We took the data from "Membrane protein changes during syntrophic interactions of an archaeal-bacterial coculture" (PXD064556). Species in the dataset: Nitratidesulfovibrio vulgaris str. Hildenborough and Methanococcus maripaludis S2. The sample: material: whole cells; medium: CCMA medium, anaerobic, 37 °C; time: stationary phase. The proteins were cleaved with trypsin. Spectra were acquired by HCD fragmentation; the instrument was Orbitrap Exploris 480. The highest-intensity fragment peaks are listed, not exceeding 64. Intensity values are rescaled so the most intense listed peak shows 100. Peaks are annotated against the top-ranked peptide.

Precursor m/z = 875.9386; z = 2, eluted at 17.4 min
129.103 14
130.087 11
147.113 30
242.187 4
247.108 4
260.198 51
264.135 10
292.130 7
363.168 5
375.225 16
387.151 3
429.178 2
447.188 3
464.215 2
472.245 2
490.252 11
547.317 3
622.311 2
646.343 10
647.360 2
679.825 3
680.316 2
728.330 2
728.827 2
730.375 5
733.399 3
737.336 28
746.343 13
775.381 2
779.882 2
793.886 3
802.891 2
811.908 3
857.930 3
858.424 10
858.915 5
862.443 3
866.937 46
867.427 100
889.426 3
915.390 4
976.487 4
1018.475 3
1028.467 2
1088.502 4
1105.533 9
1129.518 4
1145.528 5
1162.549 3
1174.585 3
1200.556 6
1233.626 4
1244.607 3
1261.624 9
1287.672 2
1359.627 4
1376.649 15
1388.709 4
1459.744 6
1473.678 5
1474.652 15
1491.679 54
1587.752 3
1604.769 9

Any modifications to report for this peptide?
No reportable modification.

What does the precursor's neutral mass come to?
Using (m/z − 1.00728) × 2, the mass is 1749.863 Da.

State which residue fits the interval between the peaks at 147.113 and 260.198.
The match is leucine or isoleucine (L/I): gap 113.085, residue mass 113.084.

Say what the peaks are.
147.113 [y1 +K] | 260.198 [y2 +I] | 375.225 [y3 +D] | 490.252 [y4 +D] | 646.343 [y6 +GV] | 775.381 [y7 +E] | 889.426 [y8 +N] | 1018.475 [y9 +E] | 1174.585 [y10 +R] | 1388.709 [y12 +TI] | 1459.744 [y13 +A] | 730.375 [y13++] | 811.908 [y14++ +Y] | 292.130 [b2 +QY] | 363.168 [b3 +A] | 464.215 [b4 +T] | 733.399 [b6 +IR] | 862.443 [b7 +E] | 976.487 [b8 +N] | 1105.533 [b9 +E] | 1162.549 [b10 +G] | 1261.624 [b11 +V] | 1376.649 [b12 +D] | 1491.679 [b13 +D] | 746.343 [b13++] | 1604.769 [b14 +I] | 802.891 [b14++] | 129.103 [y1-H2O] | 130.087 [y1-NH3] | 242.187 [y2-H2O] | 472.245 [y4-H2O] | 447.188 [b4-NH3] | 1088.502 [b9-NH3] | 1145.528 [b10-NH3] | 1244.607 [b11-NH3] | 622.311 [b11-H2O++] | 1359.627 [b12-NH3] | 679.825 [b12-H2O++] | 680.316 [b12-NH3++] | 1473.678 [b13-H2O] | 1474.652 [b13-NH3] | 737.336 [b13-H2O++] | 793.886 [b14-H2O++] | 264.135 [a2] | 1233.626 [a11] | 866.937 [precursor-H2O++] | 867.427 [precursor-NH3++] | 387.151 [GVDD internal]

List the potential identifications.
{"QYATIRENEGVDDIK": "99%"}